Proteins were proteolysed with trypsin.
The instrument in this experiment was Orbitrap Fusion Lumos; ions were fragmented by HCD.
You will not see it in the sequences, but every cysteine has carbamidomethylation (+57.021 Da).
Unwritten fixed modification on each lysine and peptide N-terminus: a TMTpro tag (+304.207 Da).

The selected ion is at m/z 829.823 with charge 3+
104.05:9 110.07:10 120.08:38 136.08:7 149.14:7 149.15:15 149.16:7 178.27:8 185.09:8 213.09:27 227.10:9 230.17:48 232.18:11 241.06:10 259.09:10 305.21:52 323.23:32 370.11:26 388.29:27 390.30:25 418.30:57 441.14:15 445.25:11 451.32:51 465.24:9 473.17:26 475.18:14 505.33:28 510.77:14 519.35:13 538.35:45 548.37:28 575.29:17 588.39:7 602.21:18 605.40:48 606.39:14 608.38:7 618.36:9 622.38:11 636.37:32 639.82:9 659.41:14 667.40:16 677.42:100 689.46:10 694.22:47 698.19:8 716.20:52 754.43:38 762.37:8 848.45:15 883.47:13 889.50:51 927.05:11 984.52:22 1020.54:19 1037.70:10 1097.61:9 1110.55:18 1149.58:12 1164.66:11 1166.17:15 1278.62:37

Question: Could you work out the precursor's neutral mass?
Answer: 2486.447 Da, the result of (m/z minus 1.00728) times 3.

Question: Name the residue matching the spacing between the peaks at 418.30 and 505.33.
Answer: Between the peaks lies a gap of 87.03, matching serine (S), for which the residue mass is 87.03.

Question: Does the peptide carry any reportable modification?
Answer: No.

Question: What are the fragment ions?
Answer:
104.05: immonium M
120.08: immonium F
305.21: tag ion
390.30: a1
418.30: b1
451.32: y1
475.18: int PDFD
505.33: b2
519.35: y4^2
548.37: y2
605.40: y3
608.38: a3
618.36: b3-H2O
636.37: b3
689.46: y7^2
848.45: b5
1037.70: y4
1110.55: b7

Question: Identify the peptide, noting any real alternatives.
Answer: ISMPDFDLNLKGPK
Assignment confidence: 0.99

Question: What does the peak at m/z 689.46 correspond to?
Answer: The annotation at m/z 689.46 is y7^2, which stands for the last 7 residues (LNLKGPK), charge 2+.